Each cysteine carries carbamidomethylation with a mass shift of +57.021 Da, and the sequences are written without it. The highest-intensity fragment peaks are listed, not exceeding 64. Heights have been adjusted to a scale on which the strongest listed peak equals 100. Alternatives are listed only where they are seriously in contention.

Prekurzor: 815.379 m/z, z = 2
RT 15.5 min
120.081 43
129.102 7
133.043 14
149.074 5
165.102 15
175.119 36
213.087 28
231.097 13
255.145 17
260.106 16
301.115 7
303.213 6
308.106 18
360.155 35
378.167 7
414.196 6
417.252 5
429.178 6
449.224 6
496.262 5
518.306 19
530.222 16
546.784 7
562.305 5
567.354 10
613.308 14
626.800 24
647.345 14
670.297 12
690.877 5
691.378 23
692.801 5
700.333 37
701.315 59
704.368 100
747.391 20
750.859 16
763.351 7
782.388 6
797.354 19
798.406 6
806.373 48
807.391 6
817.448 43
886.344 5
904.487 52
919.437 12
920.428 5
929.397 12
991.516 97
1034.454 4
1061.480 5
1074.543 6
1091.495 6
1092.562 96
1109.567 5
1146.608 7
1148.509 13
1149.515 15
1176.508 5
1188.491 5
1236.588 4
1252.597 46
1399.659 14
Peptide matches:
- ETFCTSSLGETNKR (confidence 0.99)
Molecular formula: C66H108N20O26S
Calculated mass: 1628.7464 Da
Explained intensity: 68%
Bond coverage: 13 of 13
Protein: Serine/threonine-protein phosphatase 6 regulatory subunit 3 (PPP6R3, Q5H9R7)
Taxon: Homo sapiens
Residues the ladder does not order: none
Labelled peaks: 120.081 is F immonium, 133.043 is C(cam) immonium, 175.119 is y1, 213.087 is b2-18, 231.097 is b2, 303.213 is y2, 308.106 is int FC, 360.155 is b3-18, 378.167 is b3, 417.252 is y3, 496.262 is y9^2, 518.306 is y4, 546.784 is y10^2, 626.800 is y11^2, 647.345 is y5, 700.333 is y12^2, 704.368 is y6, 750.859 is y13^2, 806.373 is precursor-18^2, 817.448 is y7, 904.487 is y8, 991.516 is y9, 1074.543 is y10-18, 1092.562 is y10, 1252.597 is y11, 1399.659 is y12

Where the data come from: The sample was taken from Homo sapiens. The sample: run type: fraction series; strain: Hep3B; material: cells; health: hepatocellular carcinoma; method: Q Exactive, data-dependent LC-MS/MS; fraction: fraction 23. Fragmentation by HCD.